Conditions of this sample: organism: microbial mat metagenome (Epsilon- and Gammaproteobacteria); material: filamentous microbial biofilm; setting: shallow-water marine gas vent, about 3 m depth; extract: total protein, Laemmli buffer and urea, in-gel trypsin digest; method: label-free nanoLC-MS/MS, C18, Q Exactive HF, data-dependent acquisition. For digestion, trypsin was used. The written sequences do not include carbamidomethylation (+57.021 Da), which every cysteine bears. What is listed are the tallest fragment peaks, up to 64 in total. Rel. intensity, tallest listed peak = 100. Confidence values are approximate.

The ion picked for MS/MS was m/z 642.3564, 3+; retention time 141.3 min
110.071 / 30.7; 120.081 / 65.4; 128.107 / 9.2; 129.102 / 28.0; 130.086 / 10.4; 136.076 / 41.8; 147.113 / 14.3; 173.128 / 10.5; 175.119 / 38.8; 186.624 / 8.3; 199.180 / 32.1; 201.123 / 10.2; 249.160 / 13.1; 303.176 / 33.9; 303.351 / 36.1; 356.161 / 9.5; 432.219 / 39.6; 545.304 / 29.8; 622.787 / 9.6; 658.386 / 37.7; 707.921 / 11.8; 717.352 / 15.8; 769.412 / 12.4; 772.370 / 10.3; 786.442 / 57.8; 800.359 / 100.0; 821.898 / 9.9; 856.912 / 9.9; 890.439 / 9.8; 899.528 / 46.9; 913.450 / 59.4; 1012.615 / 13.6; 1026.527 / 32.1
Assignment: RQDGNTGAILIQLLEQR (prob. 99%)
Elemental formula: C81H141N27O27 | Monoisotopic mass: 1924.0490 Da | Precursor mass error: -0.9 ppm | Share of listed intensity explained: 58% | Bonds covered: 9 of 16 | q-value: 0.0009 | Neutral mass: 1924.047 Da | Stretches of unproven order: R1-A8
Annotated peaks:
  175.12 y1
  303.18 y2
  356.16 b7-H2O 2+
  432.22 y3
  545.30 y4
  658.39 y5
  769.41 y6-NH3
  772.37 a8
  786.44 y6
  800.36 b8
  899.53 y7
  913.45 b9
  1012.62 y8
  1026.53 b10